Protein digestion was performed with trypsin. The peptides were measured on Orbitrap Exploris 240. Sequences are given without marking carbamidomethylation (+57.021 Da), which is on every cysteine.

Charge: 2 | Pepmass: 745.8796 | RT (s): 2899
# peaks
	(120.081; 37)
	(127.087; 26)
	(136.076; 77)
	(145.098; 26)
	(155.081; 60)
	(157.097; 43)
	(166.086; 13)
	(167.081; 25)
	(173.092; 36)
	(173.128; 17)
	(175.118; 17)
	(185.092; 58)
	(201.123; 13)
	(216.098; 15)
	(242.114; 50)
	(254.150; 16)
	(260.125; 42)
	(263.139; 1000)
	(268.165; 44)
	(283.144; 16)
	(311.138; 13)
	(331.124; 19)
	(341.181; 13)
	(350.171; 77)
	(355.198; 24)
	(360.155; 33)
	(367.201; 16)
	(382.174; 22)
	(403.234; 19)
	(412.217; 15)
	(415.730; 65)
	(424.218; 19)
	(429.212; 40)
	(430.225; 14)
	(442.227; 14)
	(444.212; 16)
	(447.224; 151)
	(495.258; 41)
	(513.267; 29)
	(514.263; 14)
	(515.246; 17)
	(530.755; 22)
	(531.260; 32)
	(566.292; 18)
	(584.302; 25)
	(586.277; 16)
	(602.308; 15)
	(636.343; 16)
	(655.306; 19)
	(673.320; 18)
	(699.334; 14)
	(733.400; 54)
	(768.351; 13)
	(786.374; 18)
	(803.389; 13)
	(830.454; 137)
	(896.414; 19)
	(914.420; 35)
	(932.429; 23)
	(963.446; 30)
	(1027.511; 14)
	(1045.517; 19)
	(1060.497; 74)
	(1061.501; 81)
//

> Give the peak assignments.
y1 +F (166.086), y2 +P (263.139), y3 +S (350.171), y4 +P (447.224), b2 +TA (173.092), b3 +S (260.125), b7 (602.308), b9 +NS (803.389), y4-H2O (429.212), b2-H2O (155.081), b3-H2O (242.114), b4-H2O (355.198), b5-H2O (442.227), b6-H2O (513.267), b7-H2O (584.302), b8-NH3 (699.334), b10-NH3 (914.420), b11-NH3 (1027.511), a2 (145.098), int(PS-CO) (157.097), int(PS-H2O) (167.081), int(SL-CO) (173.128), int(PS) (185.092), int(SL) (201.123), int(SQ) (216.098), immonium F (120.081)

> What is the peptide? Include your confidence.
#1 TASLSAANSQIPSPF (secure)

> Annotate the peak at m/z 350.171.
m/z 350.171 represents y3, namely the last 3 residues (SPF), charge 1+.

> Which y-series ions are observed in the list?
y1, y2, y3 and y4.